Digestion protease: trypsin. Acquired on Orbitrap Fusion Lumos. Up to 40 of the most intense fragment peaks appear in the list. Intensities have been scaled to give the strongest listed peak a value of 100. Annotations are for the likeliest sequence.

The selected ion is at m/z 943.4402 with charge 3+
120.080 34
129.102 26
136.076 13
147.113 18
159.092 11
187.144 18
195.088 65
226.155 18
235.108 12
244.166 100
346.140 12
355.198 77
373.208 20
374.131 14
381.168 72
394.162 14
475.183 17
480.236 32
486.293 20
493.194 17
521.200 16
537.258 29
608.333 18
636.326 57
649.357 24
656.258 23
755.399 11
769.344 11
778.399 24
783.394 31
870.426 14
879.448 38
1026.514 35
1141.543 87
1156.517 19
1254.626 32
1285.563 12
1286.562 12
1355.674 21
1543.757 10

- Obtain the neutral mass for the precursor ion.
  2827.299 Da, found by subtracting 1.00728 from the m/z and multiplying the difference by 3.

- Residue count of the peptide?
  It contains 25 residues.

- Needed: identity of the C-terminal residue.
  Residue: lysine (K).

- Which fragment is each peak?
  147.113,y1
244.166,y2
373.208,y3
486.293,y4
649.357,y5
778.399,y6
879.448,y7
1026.514,y8
1141.543,y9
1254.626,y10
1355.674,y11
1543.757,y13
195.088,b2
381.168,b3
480.236,b4
537.258,b5
636.326,b6
783.394,b7
870.426,b8
1156.517,b11
1285.563,b12
129.102,y1-H2O
226.155,y2-H2O
355.198,y3-H2O
608.333,a6
755.399,a7
235.108,internal FS
374.131,internal SGND
394.162,internal TEY
493.194,internal DFTE
120.080,immonium F
136.076,immonium Y
159.092,immonium W
1286.562,b12+i

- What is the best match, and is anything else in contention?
  GHWVGVFSGNDESTTIDFTEYIEPK (confident, 99%)

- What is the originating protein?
  Polyketide cyclase (PIOMA14_II_0199, A0A0T7ANU3), residues 79 to 103; the same sequence is also encoded elsewhere (other genes: 2).

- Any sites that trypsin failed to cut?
  No missed sites.

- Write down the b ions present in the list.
  b2, b3, b4, b5, b6, b7, b8, b11 and b12.